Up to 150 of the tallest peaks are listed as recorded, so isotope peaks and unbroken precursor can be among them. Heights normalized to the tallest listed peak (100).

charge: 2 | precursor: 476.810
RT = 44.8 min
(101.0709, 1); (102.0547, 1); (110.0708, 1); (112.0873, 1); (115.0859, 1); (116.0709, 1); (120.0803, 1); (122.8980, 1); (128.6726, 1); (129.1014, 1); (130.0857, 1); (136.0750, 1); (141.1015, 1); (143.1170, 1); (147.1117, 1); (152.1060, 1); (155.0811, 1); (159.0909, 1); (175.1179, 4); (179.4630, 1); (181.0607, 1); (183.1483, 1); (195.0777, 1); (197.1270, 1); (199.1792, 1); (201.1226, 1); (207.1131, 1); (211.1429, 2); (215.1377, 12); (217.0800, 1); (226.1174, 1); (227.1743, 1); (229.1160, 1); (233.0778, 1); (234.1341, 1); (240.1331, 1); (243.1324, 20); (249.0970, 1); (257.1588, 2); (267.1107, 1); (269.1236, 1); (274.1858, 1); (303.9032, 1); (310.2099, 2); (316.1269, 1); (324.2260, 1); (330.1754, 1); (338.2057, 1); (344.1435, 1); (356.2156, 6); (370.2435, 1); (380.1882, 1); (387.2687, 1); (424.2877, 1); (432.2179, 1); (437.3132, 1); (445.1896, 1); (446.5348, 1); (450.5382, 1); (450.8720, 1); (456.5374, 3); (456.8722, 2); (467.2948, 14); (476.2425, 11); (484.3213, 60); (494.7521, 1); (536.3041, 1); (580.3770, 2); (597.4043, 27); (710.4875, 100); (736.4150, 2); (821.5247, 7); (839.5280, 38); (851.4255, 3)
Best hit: LELLPLVR
P(correct): 99%
Also possible: n/a
PTMs: none; Elemental formula: C45H81N11O11; Theoretical neutral mass: 951.6117 Da; Explained intensity: 89%; Bonds covered: 7 of 7; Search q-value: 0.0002; Protein match: TIP41-like protein (PPAR00522_LOCUS7230, A0A6U0V0Z3); Protein positions: 353-360; Order taken from the database: none
Annotation:
imm. E	102.0547
imm. R-NH3	112.0873
y1	175.1179
int(LP-CO)	183.1483
int(LL-CO)	199.1792
int(LP)	211.1429
a2	215.1377
int(LL)	227.1743
b2	243.1324
y2-NH3	257.1588
y2	274.1858
int(PLV)	310.2099
int(LLP)	324.2260
b3-H2O	338.2057
b3	356.2156
y3-NH3	370.2435
y3	387.2687
y4-NH3	467.2948
y4	484.3213
y5-NH3	580.3770
y5	597.4043
y6	710.4875
y7-H2O	821.5247
y7	839.5280

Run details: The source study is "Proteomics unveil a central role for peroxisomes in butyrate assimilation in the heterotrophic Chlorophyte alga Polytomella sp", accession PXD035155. Organism(s): Polytomella sp. SAG 198.80. Total cell proteins stacked in 12% SDS-PAGE, in-gel trypsin digestion; nanoLC-MS/MS on Ultimate 3000 RSLCnano with C18 column (80 min gradient) and Q Exactive HF; label-free MS1 quantification. Sample conditions: strain: SAG 198.80; material: cells; medium: HAP medium with acetate (1 gC/L); time: exponential growth phase. Cleavage enzyme: trypsin. Data were collected on Q Exactive HF.